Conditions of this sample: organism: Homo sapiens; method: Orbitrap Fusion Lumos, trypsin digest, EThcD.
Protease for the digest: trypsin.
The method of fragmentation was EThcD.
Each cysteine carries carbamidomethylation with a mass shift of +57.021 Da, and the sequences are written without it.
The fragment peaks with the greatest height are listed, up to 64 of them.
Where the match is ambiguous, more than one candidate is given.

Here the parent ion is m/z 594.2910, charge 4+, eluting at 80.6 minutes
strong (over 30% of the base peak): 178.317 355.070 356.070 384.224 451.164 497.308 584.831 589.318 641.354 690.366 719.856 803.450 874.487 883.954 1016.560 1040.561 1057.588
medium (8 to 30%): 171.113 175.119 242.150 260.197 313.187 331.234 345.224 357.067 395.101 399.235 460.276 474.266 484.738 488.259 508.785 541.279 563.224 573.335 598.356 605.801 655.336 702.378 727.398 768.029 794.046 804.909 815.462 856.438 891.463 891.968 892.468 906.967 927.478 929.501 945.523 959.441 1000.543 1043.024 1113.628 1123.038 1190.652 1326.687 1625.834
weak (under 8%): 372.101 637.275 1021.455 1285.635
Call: GQCAELCGKDHGFMPIVVEVK (prob. 90%)
PTMs: only the fixed ones
Formula: C102H164N28O31S3
Calculated monoisotopic mass: 2373.1279 Da
Precursor mass error: +2.9 ppm
Backbone bonds with an ion: 5 of 20
Order not fixed by the main ion series: G1-E5, L6-K9, D10-H11, G12-V17, V18-V20
Peak annotations: 563.224 -> c5, 637.275 -> c11^2+, 906.967 -> z16^2+, 959.441 -> c17^2+, 1021.455 -> c9, 1123.038 -> c20^2+
Likely interfering peptide: GIAAALTEEALK (2+), giving 171.113 -> b2, 242.150 -> b3, 260.197 -> y2, 313.187 -> b4, 331.234 -> y3, 384.224 -> b5, 460.276 -> y4, 497.308 -> b6, 589.318 -> y5, 598.356 -> b7, 690.366 -> y6, 727.398 -> b8, 803.450 -> y7, 856.438 -> b9, 874.487 -> y8, 927.478 -> b10, 945.523 -> y9, 1016.560 -> y10, 1040.561 -> b11